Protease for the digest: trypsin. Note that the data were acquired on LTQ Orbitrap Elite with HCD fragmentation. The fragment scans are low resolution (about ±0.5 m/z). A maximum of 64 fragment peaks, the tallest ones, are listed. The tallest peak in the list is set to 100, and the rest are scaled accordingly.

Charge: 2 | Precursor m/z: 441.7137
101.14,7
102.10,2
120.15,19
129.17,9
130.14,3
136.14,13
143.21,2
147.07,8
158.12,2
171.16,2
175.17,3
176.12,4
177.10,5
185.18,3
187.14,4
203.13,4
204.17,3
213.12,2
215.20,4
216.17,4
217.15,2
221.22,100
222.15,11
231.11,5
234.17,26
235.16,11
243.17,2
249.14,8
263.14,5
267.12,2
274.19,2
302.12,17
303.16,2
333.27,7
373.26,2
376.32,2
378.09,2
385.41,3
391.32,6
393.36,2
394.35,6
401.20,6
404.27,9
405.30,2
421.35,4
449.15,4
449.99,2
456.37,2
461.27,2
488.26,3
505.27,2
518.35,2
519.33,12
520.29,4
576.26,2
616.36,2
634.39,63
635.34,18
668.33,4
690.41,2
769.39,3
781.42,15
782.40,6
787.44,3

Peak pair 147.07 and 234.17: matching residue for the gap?
The spacing comes out at 87.10. That corresponds to serine (S), residue mass 87.03.

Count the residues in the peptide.
8 residues long.

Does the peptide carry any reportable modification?
Modifications to report: none.

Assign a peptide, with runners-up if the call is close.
{"TFDDAVSK": 0.99}

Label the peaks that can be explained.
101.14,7 [?]
102.10,2 [?]
120.15,19 [imm F]
129.17,9 [y(1)-H2O]
130.14,3 [?]
136.14,13 [?]
143.21,2 [?]
147.07,8 [y(1)]
158.12,2 [?]
171.16,2 [?]
175.17,3 [?]
176.12,4 [?]
177.10,5 [?]
185.18,3 [?]
187.14,4 [?]
203.13,4 [?]
204.17,3 [?]
213.12,2 [?]
215.20,4 [?]
216.17,4 [?]
217.15,2 [?]
221.22,100 [a(2)]
222.15,11 [?]
231.11,5 [b(2)-H2O]
234.17,26 [y(2)]
235.16,11 [?]
243.17,2 [?]
249.14,8 [b(2)]
263.14,5 [?]
267.12,2 [?]
274.19,2 [?]
302.12,17 [?]
303.16,2 [?]
333.27,7 [y(3)]
373.26,2 [?]
376.32,2 [?]
378.09,2 [?]
385.41,3 [?]
391.32,6 [y(7)++]
393.36,2 [?]
394.35,6 [?]
401.20,6 [?]
404.27,9 [y(4)]
405.30,2 [y(4) isotope]
421.35,4 [?]
449.15,4 [?]
449.99,2 [?]
456.37,2 [?]
461.27,2 [?]
488.26,3 [?]
505.27,2 [?]
518.35,2 [?]
519.33,12 [y(5)]
520.29,4 [y(5) isotope]
576.26,2 [?]
616.36,2 [y(6)-H2O]
634.39,63 [y(6)]
635.34,18 [y(6) isotope]
668.33,4 [?]
690.41,2 [?]
769.39,3 [?]
781.42,15 [y(7)]
782.40,6 [y(7) isotope]
787.44,3 [?]

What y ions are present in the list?
y1, y2, y3, y4, y5, y6 and y7.

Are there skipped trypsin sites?
None present.

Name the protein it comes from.
Aldehyde-alcohol dehydrogenase (Ccel_3198, B8I0G2, Ruminiclostridium cellulolyticum), residues 351 to 358.

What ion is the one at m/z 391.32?
That peak, m/z 391.32, is y(7)++: the last 7 residues (FDDAVSK), charge 2+.